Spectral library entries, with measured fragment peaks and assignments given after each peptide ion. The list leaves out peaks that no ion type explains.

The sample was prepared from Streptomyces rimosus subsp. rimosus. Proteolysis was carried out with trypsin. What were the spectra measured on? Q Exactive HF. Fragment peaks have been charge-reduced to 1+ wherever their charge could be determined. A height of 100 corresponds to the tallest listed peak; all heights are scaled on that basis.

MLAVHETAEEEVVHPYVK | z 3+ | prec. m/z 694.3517
1835.88 8 b16
1666.81 25 y14
1648.81 8 y14-H2O
1529.73 7 y13
1438.67 8 b13
1400.71 14 y12
1339.63 12 b12
1240.55 40 b11
1228.61 7 y10
1111.51 25 b10
1099.58 16 y9
982.47 25 b9
970.53 19 y8
954.48 6 a9
853.42 16 b8
841.50 19 y7
782.39 10 b7
742.43 40 y6
681.34 12 b6
643.36 39 y5
552.30 11 b5
506.30 100 y4
497.25 7 VHPY internal
437.21 7 AVHE internal
409.25 11 y3
360.19 12 PYV internal
316.17 31 b3
308.17 9 AVH internal
267.11 17 HE internal
261.12 18 PY internal
259.09 7 EE internal
246.18 12 y2
245.13 28 b2
237.14 15 VH internal
235.12 9 HP internal
229.12 17 EV internal
217.14 52 a2
201.12 13 EV-CO internal
147.11 20 y1
Assignment confidence: 0.99

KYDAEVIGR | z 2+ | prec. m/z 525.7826
1050.56 33 precursor
922.46 52 y8
759.40 51 y7
644.37 32 y6
573.34 8 y5
444.29 10 y4
415.18 3 DAEV internal
345.23 4 y3
328.20 2 y3-NH3
300.16 3 AEV internal
292.17 4 b2
274.16 3 b2-H2O
232.14 5 y2
215.11 2 y2-NH3
175.12 16 y1
158.09 4 y1-NH3
136.08 14 imm(Y)
112.09 4 imm(R-NH3)
102.06 2 imm(E)
101.11 7 a1
86.10 30 imm(L/I)
84.08 100 imm(K-NH3)
84.05 2 imm(E-H2O)
Assignment confidence: 0.99

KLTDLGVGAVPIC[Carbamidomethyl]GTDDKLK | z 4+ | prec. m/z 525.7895
1146.58 100 y10
1049.53 8 y9
936.45 47 y8
920.42 4 y8-NH3 isotope
919.43 4 y8-NH3
918.44 3 y8-H2O
855.49 12 b9
784.46 8 b8
776.42 16 y7
628.37 40 b6
610.36 8 b6-H2O
503.32 4 y4
458.26 12 b4
388.29 5 y3
387.19 4 TDLG internal
371.17 5 PIC[Carbamidomethyl] internal
325.19 5 GAVP internal
260.20 9 y2
228.13 7 VGA internal
211.14 12 PI internal
197.13 5 VP internal
183.15 33 PI-CO internal
171.11 3 LG internal
169.13 4 VP-CO internal
157.10 3 GV internal
147.11 9 y1
Assignment confidence: 0.99

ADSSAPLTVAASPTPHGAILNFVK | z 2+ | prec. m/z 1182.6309
1933.09 89 y19
1915.09 9 y19-H2O
1722.95 27 y17
1621.91 42 y16
1522.84 96 y15
1505.82 7 y15-NH3
1451.81 59 y14
1380.77 71 y13
1363.75 5 y13-NH3
1293.74 100 y12
1275.72 5 y12-H2O
1095.64 51 y10
895.46 7 b10-H2O
861.99 5 y17++
861.52 24 y8
824.42 10 b9-H2O
743.36 5 b8
733.46 6 y6
725.35 9 b8-H2O
624.30 3 b7-H2O
620.38 11 y5
553.34 9 PLTVAA internal
507.30 6 y4
482.30 17 PLTVA internal
432.17 12 b5
414.16 17 b5-H2O
411.26 8 PLTV internal
393.25 19 y3
343.13 11 b4-H2O
312.19 21 PLT internal
294.18 25 PLT-H2O internal
274.10 5 b3
246.18 3 y2
211.14 9 PL internal
187.07 3 b2
183.15 8 PL-CO internal
Assignment confidence: 0.99

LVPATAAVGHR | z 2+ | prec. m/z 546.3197
879.48 100 y9
782.43 24 y8
711.39 54 y7
693.38 6 y7-H2O
610.34 20 y6
539.31 18 y5
468.27 9 y4
431.73 9 y9-NH3++
431.24 18 y9-H2O++
412.22 4 PATAA internal
391.72 4 y8++
369.20 11 y3
270.14 9 PAT internal
213.16 8 b2
185.17 29 a2
175.12 47 y1
169.10 31 PA internal
158.09 7 y1-NH3
141.10 23 PA-CO internal
112.09 5 imm(R-NH3)
110.07 60 imm(H)
86.10 33 imm(L/I)
Assignment confidence: 0.99